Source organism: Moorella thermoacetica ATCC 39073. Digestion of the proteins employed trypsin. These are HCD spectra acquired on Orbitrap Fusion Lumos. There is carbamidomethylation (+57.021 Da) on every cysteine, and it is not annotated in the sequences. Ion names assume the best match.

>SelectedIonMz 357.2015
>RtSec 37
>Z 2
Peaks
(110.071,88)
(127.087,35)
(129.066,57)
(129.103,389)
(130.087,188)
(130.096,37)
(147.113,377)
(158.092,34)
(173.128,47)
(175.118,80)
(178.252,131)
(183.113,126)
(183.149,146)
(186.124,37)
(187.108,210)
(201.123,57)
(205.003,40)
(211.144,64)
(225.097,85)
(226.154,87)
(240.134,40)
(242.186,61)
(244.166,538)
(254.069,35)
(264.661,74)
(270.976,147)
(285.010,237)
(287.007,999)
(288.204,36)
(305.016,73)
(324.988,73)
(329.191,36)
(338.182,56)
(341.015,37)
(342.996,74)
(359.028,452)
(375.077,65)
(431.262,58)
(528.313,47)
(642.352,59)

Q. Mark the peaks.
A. 147.113 y1 +K, 431.262 y5, 528.313 y6 +P, 264.661 y6++, 642.352 y8 +GG, 129.066 b2 +AG, 129.103 y1-H2O, 130.087 y1-NH3, 201.123 y2-NH3, 158.092 a3

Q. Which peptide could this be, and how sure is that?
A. AGGPAAAAK (very high)

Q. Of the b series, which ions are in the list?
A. b2.

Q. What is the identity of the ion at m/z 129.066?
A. m/z 129.066 is due to b2, that is, the first 2 residues (AG), charge 1+.